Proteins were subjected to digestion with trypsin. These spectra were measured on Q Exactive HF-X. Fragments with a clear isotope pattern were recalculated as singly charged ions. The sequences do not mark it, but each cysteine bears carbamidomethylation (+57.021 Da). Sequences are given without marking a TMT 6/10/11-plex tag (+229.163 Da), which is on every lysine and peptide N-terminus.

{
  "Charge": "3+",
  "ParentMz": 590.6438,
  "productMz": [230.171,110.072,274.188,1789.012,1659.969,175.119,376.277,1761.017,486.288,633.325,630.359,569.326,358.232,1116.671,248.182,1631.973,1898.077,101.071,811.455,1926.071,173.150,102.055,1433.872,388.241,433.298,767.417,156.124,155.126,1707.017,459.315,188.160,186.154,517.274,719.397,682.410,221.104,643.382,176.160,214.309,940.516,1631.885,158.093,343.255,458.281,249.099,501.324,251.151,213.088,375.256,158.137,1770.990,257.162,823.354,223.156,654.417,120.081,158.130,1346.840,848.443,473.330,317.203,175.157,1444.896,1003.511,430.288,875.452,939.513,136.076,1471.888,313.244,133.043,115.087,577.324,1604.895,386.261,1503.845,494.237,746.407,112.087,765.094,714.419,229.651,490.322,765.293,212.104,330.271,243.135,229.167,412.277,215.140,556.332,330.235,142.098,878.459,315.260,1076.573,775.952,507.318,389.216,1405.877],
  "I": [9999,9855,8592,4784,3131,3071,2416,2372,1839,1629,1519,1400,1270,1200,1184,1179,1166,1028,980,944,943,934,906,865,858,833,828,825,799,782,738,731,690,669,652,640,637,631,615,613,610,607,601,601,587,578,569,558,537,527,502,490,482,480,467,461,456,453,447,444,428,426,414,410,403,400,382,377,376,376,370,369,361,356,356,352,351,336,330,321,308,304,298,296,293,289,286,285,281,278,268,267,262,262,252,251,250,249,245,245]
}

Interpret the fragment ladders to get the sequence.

The precursor sits at m/z 590.6438 with charge 3+, so the neutral mass is 1768.910 Da.

Take water plus a proton (19.018) as the start and read the y series from the C-terminus:
y1 175.119: +156.101 = R
y2 274.188: +99.069 = V
y3 389.216: +115.028 = D
y4 517.274: +128.058 = Q
y5 630.359: +113.085 = L/I
y6 767.417: +137.058 = H
From the last y ion to the intact peptide (MH+): 1002.50 = an open gap

b ladder, starting at 1.007 for a proton, read from the N-terminus:
b1 358.232: +357.225 = Q with the terminal +229.16
b2 486.288: +128.056 = Q
b3 633.325: +147.037 = M(+15.99)
b4 746.407: +113.082 = L/I
b5 875.452: +129.045 = E
b6 1003.511: +128.059 = Q

The sequence assigned to this spectrum is QQM[+15.9949]LEQHLQDVR, and its computed mass is 1768.909 Da. The mass differences alone cannot distinguish L from I.

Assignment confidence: 99%
Interpreted peaks:
imm Q 101.07
imm E 102.06
imm H 110.07
imm R-NH3 112.09
y1-NH3 158.09
y1 175.12
intact tag 230.17
y2-NH3 257.16
y2 274.19
a1 330.24
b1 358.23
y3 389.22
b2 486.29
internal-HLQD 494.24
y4 517.27
b3-CH4SO 569.33
y5 630.36
b3 633.33
b4-CH4SO 682.41
b4 746.41
y6 767.42
b5-CH4SO 811.46
b5 875.45
y7-NH3 878.46
b6-CH4SO 939.51
b6 1003.51
b7-CH4SO 1076.57